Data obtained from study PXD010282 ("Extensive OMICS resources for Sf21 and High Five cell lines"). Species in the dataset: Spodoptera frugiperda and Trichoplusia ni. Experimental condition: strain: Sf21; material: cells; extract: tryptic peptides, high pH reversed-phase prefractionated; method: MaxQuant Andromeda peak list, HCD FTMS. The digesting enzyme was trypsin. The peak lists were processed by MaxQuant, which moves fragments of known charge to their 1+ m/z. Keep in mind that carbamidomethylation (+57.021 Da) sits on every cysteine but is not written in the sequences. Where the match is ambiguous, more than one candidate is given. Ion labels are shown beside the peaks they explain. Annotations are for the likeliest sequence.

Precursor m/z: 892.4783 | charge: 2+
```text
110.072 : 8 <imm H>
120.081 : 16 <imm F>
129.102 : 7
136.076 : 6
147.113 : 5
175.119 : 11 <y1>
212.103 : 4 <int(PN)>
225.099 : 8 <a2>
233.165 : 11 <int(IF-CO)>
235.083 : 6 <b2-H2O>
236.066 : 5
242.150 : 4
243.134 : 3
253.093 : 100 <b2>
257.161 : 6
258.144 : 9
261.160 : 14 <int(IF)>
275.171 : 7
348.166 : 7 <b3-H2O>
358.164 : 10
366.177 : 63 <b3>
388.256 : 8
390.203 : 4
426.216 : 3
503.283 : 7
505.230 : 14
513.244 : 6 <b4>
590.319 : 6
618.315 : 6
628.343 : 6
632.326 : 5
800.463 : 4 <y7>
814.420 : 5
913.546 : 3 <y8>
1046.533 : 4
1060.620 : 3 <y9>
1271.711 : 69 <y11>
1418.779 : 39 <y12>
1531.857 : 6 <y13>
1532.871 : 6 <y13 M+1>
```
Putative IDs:
#1 DHIFPNFLLNEVVAR (99%)
Monoisotopic mass: 1782.9417 Da; Precursor mass error: +0.2 ppm; Share of listed intensity explained: 75%; Bond coverage: 7 of 14; Measured neutral mass: 1782.942 Da